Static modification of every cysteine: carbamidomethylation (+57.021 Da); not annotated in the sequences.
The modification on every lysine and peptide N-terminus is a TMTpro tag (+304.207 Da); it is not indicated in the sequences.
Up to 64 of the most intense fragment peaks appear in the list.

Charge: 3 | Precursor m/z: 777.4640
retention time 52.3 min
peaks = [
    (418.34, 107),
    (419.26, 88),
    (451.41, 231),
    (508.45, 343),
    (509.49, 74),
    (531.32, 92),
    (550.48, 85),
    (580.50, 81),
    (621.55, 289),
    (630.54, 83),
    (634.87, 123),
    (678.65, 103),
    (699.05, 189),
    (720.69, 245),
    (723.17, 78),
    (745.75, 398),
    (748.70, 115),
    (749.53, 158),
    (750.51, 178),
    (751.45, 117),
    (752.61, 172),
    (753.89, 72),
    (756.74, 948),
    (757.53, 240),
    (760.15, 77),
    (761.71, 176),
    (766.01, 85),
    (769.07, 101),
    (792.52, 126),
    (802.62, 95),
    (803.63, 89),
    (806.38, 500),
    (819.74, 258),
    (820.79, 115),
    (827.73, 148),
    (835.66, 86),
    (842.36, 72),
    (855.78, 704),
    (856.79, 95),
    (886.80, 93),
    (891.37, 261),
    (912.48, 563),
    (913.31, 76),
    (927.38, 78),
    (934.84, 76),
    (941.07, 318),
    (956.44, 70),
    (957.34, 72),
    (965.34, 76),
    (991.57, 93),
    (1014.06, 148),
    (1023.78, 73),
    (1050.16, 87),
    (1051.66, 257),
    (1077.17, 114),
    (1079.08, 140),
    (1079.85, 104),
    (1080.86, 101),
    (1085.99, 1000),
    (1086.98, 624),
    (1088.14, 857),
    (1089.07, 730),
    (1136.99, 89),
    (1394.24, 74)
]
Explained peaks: y1 +K 451.41, y2 +G 508.45, y3 +L 621.55, y4 +V 720.69, y5 +V 819.74, y6 +D 934.84, y8(2+) +KE 748.70, b5 835.66, b6(2+) +K 634.87, b7(2+) +E 699.05, b8(2+) +D 756.74, b9(2+) +V 806.38, b10(2+) +V 855.78, b11(2+) +L 912.48, y5-NH3 802.62, y2 13C 509.49, y5 13C 820.79
Peptide call: NTSEVKEDVVLGK
Estimated probability: 99%
Modifications: only the fixed ones | Molecular formula: C84[13C]21H179N19[15N]6O32 | Monoisotopic mass: 2329.3675 Da | Backbone bonds with an ion: 8 of 12

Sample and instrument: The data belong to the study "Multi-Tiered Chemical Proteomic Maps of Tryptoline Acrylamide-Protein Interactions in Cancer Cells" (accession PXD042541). The sample was prepared from Homo sapiens. Conditions of this sample: strain: Ramos; material: cells. Protease: trypsin. Fragmentation used: CID. MS2 resolution: low (0.5 m/z tolerance).